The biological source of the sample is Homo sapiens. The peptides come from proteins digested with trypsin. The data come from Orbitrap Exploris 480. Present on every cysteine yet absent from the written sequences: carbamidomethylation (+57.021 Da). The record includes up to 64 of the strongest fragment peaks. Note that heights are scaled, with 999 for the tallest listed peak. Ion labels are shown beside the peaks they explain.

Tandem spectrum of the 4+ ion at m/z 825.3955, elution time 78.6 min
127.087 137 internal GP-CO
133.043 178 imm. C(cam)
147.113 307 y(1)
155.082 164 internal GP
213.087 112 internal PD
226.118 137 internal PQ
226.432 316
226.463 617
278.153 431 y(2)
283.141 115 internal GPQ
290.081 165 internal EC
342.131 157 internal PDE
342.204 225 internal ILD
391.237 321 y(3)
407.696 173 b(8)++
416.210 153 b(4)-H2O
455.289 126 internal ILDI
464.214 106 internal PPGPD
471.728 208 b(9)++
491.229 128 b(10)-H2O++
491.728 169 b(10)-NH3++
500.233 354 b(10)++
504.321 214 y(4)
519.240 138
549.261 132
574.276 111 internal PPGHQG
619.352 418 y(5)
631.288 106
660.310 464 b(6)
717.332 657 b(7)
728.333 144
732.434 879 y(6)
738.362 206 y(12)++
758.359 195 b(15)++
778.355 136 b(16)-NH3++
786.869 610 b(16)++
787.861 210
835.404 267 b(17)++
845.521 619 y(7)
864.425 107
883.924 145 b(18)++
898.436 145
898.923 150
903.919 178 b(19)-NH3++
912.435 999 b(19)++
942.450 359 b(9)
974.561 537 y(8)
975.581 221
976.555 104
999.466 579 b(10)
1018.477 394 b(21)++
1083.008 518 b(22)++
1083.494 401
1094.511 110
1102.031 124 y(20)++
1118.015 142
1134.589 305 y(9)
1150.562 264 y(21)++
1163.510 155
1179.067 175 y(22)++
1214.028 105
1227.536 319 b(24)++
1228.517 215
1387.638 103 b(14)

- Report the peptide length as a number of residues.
  31 residues in total.

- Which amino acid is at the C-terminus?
  K (lysine).

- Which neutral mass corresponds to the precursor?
  Take the m/z, subtract 1.00728, multiply what remains by 4, and you get 3297.553 Da.

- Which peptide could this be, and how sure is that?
  GYRGPEGPQGPPGHQGPPGPDECEILDIIMK
How sure: firm

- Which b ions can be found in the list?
  b6, b7, b8, b9, b10, b14, b15, b16, b17, b18, b19, b21, b22 and b24.